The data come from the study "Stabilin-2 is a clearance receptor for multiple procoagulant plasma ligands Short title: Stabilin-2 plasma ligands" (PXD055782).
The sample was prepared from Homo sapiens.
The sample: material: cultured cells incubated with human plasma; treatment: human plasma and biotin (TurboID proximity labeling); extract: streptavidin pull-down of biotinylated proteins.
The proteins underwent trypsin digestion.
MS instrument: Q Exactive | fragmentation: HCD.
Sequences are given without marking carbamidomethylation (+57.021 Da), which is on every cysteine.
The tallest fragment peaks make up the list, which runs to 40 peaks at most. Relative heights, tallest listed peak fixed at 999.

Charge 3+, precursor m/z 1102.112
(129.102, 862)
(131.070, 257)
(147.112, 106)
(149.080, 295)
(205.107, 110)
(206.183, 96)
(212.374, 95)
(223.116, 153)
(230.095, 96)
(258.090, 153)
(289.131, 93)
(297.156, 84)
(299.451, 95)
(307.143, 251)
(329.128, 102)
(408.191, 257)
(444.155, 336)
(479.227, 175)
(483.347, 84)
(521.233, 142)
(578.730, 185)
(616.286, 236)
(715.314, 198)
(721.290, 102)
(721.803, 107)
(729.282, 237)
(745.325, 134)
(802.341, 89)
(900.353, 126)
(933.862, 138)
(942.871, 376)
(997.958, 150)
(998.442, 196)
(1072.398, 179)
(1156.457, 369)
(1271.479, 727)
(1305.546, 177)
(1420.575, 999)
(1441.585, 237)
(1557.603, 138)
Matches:
#1 GYKGDGHSCTEIDPCADGLN(deam)GGCHEHATCK (90%)
Backbone bonds with an ion: 14 of 29
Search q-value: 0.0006
Organism: Homo sapiens
Neutral mass: 3303.314 Da
Interpreted peaks: 147.112 (y1) | 307.143 (y2) | 408.191 (y3) | 479.227 (y4) | 616.286 (y5) | 745.325 (y6) | 1156.457 (y10) | 578.730 (y10 2+) | 1271.479 (y11) | 1441.585 (y13) | 721.290 (y13 2+) | 942.871 (y17 2+) | 521.233 (b5) | 715.314 (b7) | 802.341 (b8) | 1305.546 (b12) | 1420.575 (b13) | 129.102 (y1-H2O) | 289.131 (y2-H2O) | 933.862 (y17-H2O 2+) | 230.095 (internal PC-CO) | 258.090 (internal PC) | 329.128 (internal PCA) | 444.155 (internal DPCA)